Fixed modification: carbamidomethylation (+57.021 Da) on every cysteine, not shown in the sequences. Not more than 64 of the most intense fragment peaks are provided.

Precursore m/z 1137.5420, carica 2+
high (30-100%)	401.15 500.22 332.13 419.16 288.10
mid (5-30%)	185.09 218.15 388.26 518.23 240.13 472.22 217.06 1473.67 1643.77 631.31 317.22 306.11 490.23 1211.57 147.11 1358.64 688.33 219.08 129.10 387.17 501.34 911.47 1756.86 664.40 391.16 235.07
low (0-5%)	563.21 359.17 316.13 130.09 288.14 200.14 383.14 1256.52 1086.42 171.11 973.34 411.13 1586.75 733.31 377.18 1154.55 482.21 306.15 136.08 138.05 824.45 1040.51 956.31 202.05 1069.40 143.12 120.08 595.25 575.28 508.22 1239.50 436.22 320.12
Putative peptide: [Acetyl]-AAM[Oxidation]SVIGIDFGNESCYIAVAK 0.99
Modifications: acetylation on the N-terminus and oxidation on M3
Chemical formula: C99H156N24O33S2
Calculated monoisotopic mass: 2273.0708 Da
Error: -0.6 ppm
Explained intensity: 86%
Backbone bonds with an ion: 18 of 20
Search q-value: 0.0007
Peak annotations: 120.08 [Imm-F]; 129.10 [y1-H2O+]; 130.09 [y1-NH3+]; 136.08 [Imm-Y]; 143.12 [int. IG-CO]; 147.11 [y1+]; 171.11 [int. IG]; 185.09 [b2+]; 200.14 [y2-H2O+]; 217.06 [int. M[Oxidation]S-H2O]; 218.15 [y2+]; 219.08 [int. AM[Oxidation]]; 235.07 [int. M[Oxidation]S]; 288.10 [int. AM[Oxidation]S-H2O]; 306.11 [int. AM[Oxidation]S]; 317.22 [y3+]; 320.12 [int. DFG]; 332.13 [b3+]; 388.26 [y4+]; 391.16 [a4+]; 401.15 [b4-H2O+]; 411.13 [int. SCY]; 419.16 [b4+]; 490.23 [a5+]; 500.22 [b5-H2O+]; 501.34 [y5+]; 508.22 [int. CYIA]; 518.23 [b5+]; 631.31 [b6+]; 664.40 [y6+]; 688.33 [b7+]; 911.47 [y8+]; 1040.51 [y9+]; 1154.55 [y10+]; 1211.57 [y11+]; 1358.64 [y12+]; 1473.67 [y13+]; 1586.75 [y14+]; 1643.77 [y15+]; 1756.86 [y16+]

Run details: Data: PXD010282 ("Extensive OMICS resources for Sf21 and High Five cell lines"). Organisms in this study: Spodoptera frugiperda and Trichoplusia ni. The sample: strain: Sf21; material: cells; extract: tryptic peptides, high pH reversed-phase prefractionated; method: MaxQuant Andromeda peak list, HCD FTMS. Digested with trypsin. Fragment peaks have been charge-reduced to 1+ wherever their charge could be determined.